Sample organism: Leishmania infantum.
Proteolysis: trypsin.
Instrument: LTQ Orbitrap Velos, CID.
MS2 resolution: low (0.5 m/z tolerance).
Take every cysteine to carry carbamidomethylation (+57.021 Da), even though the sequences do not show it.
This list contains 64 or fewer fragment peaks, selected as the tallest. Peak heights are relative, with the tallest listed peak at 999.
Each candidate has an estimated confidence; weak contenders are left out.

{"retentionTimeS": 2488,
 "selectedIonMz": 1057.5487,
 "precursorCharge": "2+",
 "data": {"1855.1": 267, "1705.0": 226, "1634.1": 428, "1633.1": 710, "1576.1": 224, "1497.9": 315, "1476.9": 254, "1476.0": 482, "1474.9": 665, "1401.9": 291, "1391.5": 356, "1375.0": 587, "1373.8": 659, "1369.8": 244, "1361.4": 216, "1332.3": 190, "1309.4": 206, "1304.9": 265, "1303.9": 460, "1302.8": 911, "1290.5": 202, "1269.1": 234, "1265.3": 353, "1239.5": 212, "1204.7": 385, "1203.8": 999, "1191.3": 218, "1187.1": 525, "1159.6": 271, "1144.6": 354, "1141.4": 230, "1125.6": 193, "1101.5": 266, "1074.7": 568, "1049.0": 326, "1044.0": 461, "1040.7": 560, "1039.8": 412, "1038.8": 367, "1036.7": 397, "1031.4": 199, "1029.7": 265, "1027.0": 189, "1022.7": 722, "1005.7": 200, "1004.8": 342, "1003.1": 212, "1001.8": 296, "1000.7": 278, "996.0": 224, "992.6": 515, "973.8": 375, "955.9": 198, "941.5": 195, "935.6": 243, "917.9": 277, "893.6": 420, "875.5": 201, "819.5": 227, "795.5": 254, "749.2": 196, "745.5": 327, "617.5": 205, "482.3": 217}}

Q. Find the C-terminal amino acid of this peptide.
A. Arginine (R).

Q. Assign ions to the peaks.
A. y5 = 617.5 | y6 +Q = 745.5 | y8 +EV = 973.8 | y9 +T = 1074.7 | y10 +E = 1203.8 | y11 +V = 1302.8 | y12 +A = 1373.8 | y13 +T = 1474.9 | y14 +T = 1576.1 | y15 +G = 1633.1 | y19²⁺ = 1000.7 | b6 = 482.3 | b12 = 1040.7 | b15 +TEV = 1369.8 | b16 +Q = 1497.9 | b10-NH3 = 795.5 | b11-H2O = 893.6 | b12-H2O = 1022.7 | prec-H2O²⁺ = 1049.0 | y10 M+1 = 1204.7 | y11 M+1 = 1303.9 | y12 M+1 = 1375.0 | y13 M+1 = 1476.0 | y15 M+1 = 1634.1

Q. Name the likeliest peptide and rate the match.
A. {"GGPQAAGTTAVETEVQELLSR": "fairly confident"}